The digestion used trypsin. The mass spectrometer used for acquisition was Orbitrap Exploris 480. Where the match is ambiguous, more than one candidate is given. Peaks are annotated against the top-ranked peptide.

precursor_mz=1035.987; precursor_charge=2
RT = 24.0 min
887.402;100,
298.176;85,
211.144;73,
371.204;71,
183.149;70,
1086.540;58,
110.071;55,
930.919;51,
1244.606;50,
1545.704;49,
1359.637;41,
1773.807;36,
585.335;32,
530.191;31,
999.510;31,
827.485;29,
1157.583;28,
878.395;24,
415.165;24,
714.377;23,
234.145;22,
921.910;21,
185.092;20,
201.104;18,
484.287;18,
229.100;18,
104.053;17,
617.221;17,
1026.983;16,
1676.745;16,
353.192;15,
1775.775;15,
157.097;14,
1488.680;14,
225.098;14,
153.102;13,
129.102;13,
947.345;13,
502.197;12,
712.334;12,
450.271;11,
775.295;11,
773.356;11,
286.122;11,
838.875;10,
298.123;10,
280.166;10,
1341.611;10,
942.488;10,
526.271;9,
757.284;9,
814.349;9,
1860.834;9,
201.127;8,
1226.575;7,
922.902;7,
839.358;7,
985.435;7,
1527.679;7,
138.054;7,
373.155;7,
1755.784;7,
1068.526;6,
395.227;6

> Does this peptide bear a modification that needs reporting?
No modification to report.

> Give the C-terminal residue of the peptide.
Lysine (K).

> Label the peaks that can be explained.
234.15,y2 +SK
371.20,y3 +H
484.29,y4 +L
585.34,y5 +T
714.38,y6 +E
942.49,y8 +DI
999.51,y9 +G
1086.54,y10 +S
1157.58,y11 +A
1244.61,y12 +S
1359.64,y13 +D
1488.68,y14 +E
1545.70,y15 +G
773.36,y15++
1676.75,y16 +M
838.88,y16++
1773.81,y17 +P
887.40,y17++
1860.83,y18 +S
930.92,y18++
211.14,b2 +PL
298.18,b3 +S
395.23,b4 +P
526.27,b5 +M
712.33,b7 +GE
985.44,b10 +DSA
129.10,y1-H2O
353.19,y3-H2O
1068.53,y10-H2O
1527.68,y15-H2O
1755.78,y17-H2O
878.40,y17-H2O++
921.91,y18-H2O++
280.17,b3-H2O
183.15,a2
1026.98,precursor-H2O++
157.10,int(SP-CO)
185.09,int(SP)
201.10,int(PM-CO)
225.10,int(HS)
229.10,int(PM)
286.12,int(PMG)
373.16,int(SPMG)
415.17,int(PMGE)
530.19,int(PMGED)
617.22,int(PMGEDS)
104.05,immonium M
110.07,immonium H

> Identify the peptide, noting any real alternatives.
  PLSPMGEDSASGDIETLHSK - 99%